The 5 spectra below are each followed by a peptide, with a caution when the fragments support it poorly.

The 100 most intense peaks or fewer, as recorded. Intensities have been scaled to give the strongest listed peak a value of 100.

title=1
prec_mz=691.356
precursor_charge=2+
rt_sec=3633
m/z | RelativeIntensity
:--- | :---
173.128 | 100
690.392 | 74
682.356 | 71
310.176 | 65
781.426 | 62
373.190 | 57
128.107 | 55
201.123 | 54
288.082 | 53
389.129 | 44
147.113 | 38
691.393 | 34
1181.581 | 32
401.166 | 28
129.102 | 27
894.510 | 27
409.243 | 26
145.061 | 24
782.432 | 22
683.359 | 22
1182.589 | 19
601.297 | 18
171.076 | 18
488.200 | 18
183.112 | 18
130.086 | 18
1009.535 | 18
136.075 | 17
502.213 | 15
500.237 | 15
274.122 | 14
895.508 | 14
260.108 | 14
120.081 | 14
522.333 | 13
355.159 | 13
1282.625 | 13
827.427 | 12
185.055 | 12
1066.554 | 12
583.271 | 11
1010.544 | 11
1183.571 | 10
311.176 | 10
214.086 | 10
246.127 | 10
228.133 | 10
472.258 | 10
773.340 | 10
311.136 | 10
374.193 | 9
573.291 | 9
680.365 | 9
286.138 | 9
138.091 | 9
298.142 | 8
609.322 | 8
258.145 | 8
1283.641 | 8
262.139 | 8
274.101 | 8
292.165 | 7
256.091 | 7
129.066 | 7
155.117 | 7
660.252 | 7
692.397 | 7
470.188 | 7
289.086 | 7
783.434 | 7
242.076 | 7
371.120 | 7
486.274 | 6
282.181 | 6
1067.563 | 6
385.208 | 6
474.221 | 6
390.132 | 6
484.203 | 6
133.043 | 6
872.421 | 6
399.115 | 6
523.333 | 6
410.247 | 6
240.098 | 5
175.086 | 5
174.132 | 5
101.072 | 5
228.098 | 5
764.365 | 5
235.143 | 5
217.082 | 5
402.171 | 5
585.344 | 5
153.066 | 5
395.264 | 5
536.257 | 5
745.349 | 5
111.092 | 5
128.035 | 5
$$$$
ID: VTD[Carbamidomethyl]DLVC[Carbamidomethyl]LVYK
Estimated confidence: fair
Next best: VTDD[Carbamidomethyl]LVC[Carbamidomethyl]LVYK, speculative
The peaks do not settle the modification site.
Explained peaks (best match): 129.102 -> y1-H2O; 130.086 -> y1-NH3; 133.043 -> imm(C(cam)); 136.075 -> imm(Y); 147.113 -> y1; 173.128 -> a2; 174.132 -> a2 isotope; 183.112 -> b2-H2O; 201.123 -> b2; 246.127 -> int C[Carbamidomethyl]L-CO; 256.091 -> int TD[Carbamidomethyl]-H2O; 260.108 -> int VC[Carbamidomethyl]; 274.101 -> int TD[Carbamidomethyl]; 274.122 -> int C[Carbamidomethyl]L; 288.082 -> int D[Carbamidomethyl]D; 289.086 -> int D[Carbamidomethyl]D isotope; 292.165 -> y2-H2O; 310.176 -> y2; 311.176 -> y2 isotope; 355.159 -> b3-H2O; 371.120 -> int TD[Carbamidomethyl]D-H2O; 373.190 -> int LVC[Carbamidomethyl]; 374.193 -> int LVC[Carbamidomethyl] isotope; 389.129 -> int TD[Carbamidomethyl]D; 390.132 -> int TD[Carbamidomethyl]D isotope; 401.166 -> int D[Carbamidomethyl]DL; 402.171 -> int D[Carbamidomethyl]DL isotope; 409.243 -> y3; 410.247 -> y3 isotope; 470.188 -> b4-H2O; 472.258 -> int VC[Carbamidomethyl]LV; 486.274 -> int LVC[Carbamidomethyl]L; 488.200 -> b4; 500.237 -> int D[Carbamidomethyl]DLV; 502.213 -> int TD[Carbamidomethyl]DL; 522.333 -> y4; 523.333 -> y4 isotope; 536.257 -> int C[Carbamidomethyl]LVY; 583.271 -> b5-H2O; 682.356 -> y5; 683.359 -> y5 isotope; 781.426 -> y6; 782.432 -> y6 isotope; 783.434 -> y6 2nd isotope; 894.510 -> y7; 895.508 -> y7 isotope; 1009.535 -> y8; 1010.544 -> y8 isotope; 1181.581 -> y9; 1182.589 -> y9 isotope; 1282.625 -> y10

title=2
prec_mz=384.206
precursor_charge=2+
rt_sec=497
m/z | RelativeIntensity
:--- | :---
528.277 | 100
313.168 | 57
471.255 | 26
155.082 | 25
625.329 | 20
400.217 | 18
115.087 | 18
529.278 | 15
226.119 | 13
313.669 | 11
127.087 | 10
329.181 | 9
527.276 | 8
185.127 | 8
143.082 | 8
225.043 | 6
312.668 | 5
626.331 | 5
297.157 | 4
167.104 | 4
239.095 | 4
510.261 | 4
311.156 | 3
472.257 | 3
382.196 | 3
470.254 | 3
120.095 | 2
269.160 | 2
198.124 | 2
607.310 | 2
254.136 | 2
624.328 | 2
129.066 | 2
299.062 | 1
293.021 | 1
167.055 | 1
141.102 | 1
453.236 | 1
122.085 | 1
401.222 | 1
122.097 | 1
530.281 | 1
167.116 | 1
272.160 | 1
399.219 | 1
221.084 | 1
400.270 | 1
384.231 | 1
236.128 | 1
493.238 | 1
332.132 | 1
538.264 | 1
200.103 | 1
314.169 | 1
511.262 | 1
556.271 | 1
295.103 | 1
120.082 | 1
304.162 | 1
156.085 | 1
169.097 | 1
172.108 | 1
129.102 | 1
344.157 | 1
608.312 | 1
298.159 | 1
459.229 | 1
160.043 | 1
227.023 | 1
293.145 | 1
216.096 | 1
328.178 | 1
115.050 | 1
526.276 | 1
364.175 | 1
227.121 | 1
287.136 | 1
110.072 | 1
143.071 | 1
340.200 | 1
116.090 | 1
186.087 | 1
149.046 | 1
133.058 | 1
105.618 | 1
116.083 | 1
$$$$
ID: AAPGAAGSR[Label:13C(6)15N(4)]
Estimated confidence: firm
Next best: none found
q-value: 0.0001
Explained peaks: 115.087 -> a2; 116.090 -> a2 isotope; 127.087 -> int PG-CO; 129.066 -> int GA; 141.102 -> int AP-CO; 143.082 -> b2; 155.082 -> int PG; 156.085 -> int PG isotope; 167.116 -> y1-H2O; 169.097 -> int AP; 185.127 -> y1; 200.103 -> int GAA; 216.096 -> int AGS; 226.119 -> int APG; 227.121 -> int APG isotope; 236.128 -> y5^2+; 269.160 -> a4; 272.160 -> y2; 287.136 -> int AAGS; 297.157 -> b4; 298.159 -> b4 isotope; 304.162 -> y7-H2O^2+; 313.168 -> y7^2+; 313.669 -> y7^2+ isotope; 314.169 -> y7^2+ 2nd isotope; 329.181 -> y3; 400.217 -> y4; 401.222 -> y4 isotope; 471.255 -> y5; 472.257 -> y5 isotope; 510.261 -> y6-H2O; 511.262 -> y6-H2O isotope; 528.277 -> y6; 529.278 -> y6 isotope; 530.281 -> y6 2nd isotope; 625.329 -> y7; 626.331 -> y7 isotope

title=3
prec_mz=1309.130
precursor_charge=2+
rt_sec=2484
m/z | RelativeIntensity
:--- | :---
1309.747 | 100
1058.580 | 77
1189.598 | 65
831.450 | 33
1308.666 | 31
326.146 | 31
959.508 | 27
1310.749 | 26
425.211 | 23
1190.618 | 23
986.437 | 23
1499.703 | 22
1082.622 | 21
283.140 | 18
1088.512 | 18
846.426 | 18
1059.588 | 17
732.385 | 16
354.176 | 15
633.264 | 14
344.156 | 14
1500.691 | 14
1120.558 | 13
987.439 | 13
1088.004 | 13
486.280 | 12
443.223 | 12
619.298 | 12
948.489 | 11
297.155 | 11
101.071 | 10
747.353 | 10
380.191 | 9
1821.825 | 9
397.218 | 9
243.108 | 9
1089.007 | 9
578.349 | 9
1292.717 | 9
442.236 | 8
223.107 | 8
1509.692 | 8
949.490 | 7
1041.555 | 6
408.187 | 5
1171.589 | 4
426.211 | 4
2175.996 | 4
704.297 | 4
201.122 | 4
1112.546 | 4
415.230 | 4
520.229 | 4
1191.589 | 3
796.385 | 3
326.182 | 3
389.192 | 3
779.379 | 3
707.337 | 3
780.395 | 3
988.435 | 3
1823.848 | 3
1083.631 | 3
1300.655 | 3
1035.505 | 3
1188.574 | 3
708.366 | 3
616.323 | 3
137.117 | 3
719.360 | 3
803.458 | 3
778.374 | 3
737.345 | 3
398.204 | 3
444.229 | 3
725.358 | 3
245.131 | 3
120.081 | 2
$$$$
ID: GGQTVPGQAPLC[Carbamidomethyl]FDPGSPASDK[Label:13C(6)15N(2)]TEGK[Label:13C(6)15N(2)]
Estimated confidence: good
Next best: none found
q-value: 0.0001
Explained peaks: 101.071 -> imm(Q); 120.081 -> imm(F); 137.117 -> y1-H2O; 243.108 -> b3; 283.140 -> int PGQ; 297.155 -> int QAP; 326.146 -> b4-H2O; 344.156 -> b4; 354.176 -> int PGQA; 415.230 -> a5; 425.211 -> b5-H2O; 426.211 -> b5-H2O isotope; 442.236 -> y4; 443.223 -> b5; 444.229 -> b5 isotope; 578.349 -> y5; 633.264 -> int PLC[Carbamidomethyl]FD; 707.337 -> b8-H2O; 725.358 -> b8; 778.374 -> b9-H2O; 779.379 -> b9-NH3; 780.395 -> y7; 796.385 -> b9; 948.489 -> y9; 949.490 -> y9 isotope; 1035.505 -> y10; 1088.004 -> y21^2+; 1088.512 -> y21^2+ isotope; 1089.007 -> y21^2+ 2nd isotope; 1171.589 -> y12-H2O; 1189.598 -> y12; 1821.825 -> y17; 2175.996 -> b22

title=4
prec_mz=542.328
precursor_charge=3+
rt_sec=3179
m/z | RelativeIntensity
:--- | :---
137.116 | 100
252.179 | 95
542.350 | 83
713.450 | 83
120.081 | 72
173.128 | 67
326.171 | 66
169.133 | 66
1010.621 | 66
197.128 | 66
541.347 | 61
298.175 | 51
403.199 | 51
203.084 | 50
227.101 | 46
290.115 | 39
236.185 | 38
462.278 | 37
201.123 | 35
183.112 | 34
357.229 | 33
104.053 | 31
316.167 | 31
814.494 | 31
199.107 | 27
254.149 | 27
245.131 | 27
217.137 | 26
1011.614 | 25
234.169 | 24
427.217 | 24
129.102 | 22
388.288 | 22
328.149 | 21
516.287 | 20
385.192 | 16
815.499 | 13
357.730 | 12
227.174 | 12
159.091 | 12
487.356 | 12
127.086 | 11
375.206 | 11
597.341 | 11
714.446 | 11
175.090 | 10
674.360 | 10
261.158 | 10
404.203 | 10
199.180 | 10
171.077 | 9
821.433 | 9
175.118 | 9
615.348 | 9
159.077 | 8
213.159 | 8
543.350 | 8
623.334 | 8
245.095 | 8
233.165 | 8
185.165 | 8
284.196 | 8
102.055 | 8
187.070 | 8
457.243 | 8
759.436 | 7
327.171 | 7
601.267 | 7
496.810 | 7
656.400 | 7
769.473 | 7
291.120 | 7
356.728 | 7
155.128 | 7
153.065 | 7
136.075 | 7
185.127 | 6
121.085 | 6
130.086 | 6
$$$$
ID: LSAMLVPVTPEVK[Label:13C(6)15N(2)]PK[Label:13C(6)15N(2)]
Estimated confidence: firm
Next best: none found
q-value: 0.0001
Explained peaks: 102.055 -> imm(E); 104.053 -> imm(M); 137.116 -> y1-H2O; 155.128 -> y1; 173.128 -> a2; 183.112 -> b2-H2O; 201.123 -> b2; 234.169 -> y2-H2O; 252.179 -> y2; 254.149 -> b3-H2O; 290.115 -> int SAM; 291.120 -> int SAM isotope; 298.175 -> int PVT; 316.167 -> int AML; 326.171 -> int PEV; 327.171 -> int PEV isotope; 328.149 -> int TPE; 357.229 -> y6^2+; 357.730 -> y6^2+ isotope; 375.206 -> a4; 385.192 -> b4-H2O; 388.288 -> y3; 403.199 -> b4; 404.203 -> b4 isotope; 427.217 -> int VTPE; 462.278 -> int PEVK[Label:13C(6)15N(2)]; 487.356 -> y4; 496.810 -> y9-H2O^2+; 516.287 -> b5; 597.341 -> b6-H2O; 615.348 -> b6; 623.334 -> int PVTPEV; 713.450 -> y6; 714.446 -> y6 isotope; 814.494 -> y7; 815.499 -> y7 isotope; 1010.621 -> y9

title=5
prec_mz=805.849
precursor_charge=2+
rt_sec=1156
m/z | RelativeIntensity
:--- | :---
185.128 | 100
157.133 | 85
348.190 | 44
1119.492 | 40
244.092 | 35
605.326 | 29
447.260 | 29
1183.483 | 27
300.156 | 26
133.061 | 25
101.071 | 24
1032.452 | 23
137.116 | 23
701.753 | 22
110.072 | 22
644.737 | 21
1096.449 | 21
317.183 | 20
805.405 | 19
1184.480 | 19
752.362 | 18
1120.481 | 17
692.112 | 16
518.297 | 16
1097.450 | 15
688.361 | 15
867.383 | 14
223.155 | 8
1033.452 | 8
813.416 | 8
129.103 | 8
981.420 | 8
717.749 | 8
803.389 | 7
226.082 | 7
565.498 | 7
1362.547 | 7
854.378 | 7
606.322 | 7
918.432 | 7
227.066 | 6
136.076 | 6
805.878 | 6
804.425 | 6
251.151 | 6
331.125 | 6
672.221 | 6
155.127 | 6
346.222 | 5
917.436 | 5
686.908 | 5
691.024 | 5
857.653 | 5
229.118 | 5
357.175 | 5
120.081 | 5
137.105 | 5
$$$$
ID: ALDQSDNDM[Oxidation]SAVYR[Label:13C(6)15N(4)]
Estimated confidence: firm
Next best: none found
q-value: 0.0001
Explained peaks: 101.071 -> imm(Q); 136.076 -> imm(Y); 157.133 -> a2; 185.128 -> b2; 229.118 -> int LD; 244.092 -> int DQ; 300.156 -> b3; 331.125 -> int DQS; 348.190 -> y2; 357.175 -> int LDQ; 447.260 -> y3; 518.297 -> y4; 605.326 -> y5; 688.361 -> y6-CH4SO; 752.362 -> y6; 803.389 -> y7-CH4SO; 867.383 -> y7; 917.436 -> y8-CH4SO; 981.420 -> y8; 1032.452 -> y9-CH4SO; 1033.452 -> y9-CH4SO isotope; 1096.449 -> y9; 1097.450 -> y9 isotope; 1119.492 -> y10-CH4SO; 1183.483 -> y10; 1184.480 -> y10 isotope

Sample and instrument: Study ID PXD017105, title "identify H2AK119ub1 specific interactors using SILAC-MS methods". The biological material was derived from Homo sapiens. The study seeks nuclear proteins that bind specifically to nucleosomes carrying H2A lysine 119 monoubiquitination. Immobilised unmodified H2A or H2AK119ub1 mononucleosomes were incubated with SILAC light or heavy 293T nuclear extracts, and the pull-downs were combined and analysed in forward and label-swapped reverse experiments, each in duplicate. Experimental condition: strain: HEK293T; material: nuclear extract pull-down; extract: mononucleosome pull-down, in-gel digest; bait: H2AK119ub1 mononucleosome and unmodified H2A mononucleosome mixed. The sample was digested using trypsin. Fragmentation was carried out by HCD, with Q Exactive as the instrument.